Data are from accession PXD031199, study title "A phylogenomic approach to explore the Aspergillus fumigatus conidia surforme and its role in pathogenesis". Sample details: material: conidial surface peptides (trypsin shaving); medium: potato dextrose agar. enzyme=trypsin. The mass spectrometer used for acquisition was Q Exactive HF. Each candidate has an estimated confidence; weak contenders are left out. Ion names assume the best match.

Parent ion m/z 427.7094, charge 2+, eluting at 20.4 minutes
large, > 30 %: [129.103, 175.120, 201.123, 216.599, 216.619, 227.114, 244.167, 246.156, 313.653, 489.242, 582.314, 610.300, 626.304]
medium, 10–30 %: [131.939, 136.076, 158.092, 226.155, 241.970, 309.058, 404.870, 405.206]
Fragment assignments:
489.24: y4
175.12: y1
201.12: a2
246.16: y2
626.30: y5
313.65: y5²⁺
158.09: y1-NH3
Sequence: DIHNEAR
Confidence in the match: very likely, 95%
Theoretical neutral mass: 853.4042 Da
Mass error: +0.0 ppm
Bonds covered: 4 of 6
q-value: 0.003
Neutral mass: 853.404 Da
Order not fixed by the main ion series: D1-I2, N4-E5